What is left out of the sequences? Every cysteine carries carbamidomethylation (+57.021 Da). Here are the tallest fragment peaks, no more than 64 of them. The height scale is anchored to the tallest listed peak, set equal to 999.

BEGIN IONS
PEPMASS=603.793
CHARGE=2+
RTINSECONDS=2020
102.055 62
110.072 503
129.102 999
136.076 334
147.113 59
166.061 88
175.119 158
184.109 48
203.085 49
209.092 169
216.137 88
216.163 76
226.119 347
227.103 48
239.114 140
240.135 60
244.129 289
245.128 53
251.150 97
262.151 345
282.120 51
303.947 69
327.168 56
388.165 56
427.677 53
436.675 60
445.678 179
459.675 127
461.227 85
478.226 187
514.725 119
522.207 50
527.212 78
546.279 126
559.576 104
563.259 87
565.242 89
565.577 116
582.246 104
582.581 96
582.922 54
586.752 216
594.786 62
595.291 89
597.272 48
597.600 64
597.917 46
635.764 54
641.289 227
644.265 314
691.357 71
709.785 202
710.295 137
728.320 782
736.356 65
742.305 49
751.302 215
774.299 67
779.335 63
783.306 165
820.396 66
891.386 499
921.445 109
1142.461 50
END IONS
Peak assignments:
* 175.119 = y1 +R
* 563.259 = y4 +ECV
* 691.357 = y5 +K
* 820.396 = y6 +E
* 921.445 = y7 +T
* 461.227 = y7^2+
* 546.279 = y9^2+ +GL
* 594.786 = prec-18^2+
* 102.055 = imm(E)
* 595.291 = prec-18^2+ iso1
Proposed sequence: DGLTEKECVR
Estimated confidence: 90%
Modified residues: only the fixed ones | Chemical formula: C48H83N15O19S | Calculated monoisotopic mass: 1205.5710 Da | Matched intensity: 10% | Bonds covered: 6 of 9 | Taxon: Mus musculus | Precursor neutral mass: 1205.571 Da

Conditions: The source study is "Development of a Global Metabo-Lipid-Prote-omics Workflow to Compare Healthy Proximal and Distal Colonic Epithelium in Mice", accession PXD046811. The sample originates from Mus musculus. Proteins were subjected to digestion with trypsin. The peptide ions were fragmented by HCD; the mass spectrometer was Q Exactive HF-X.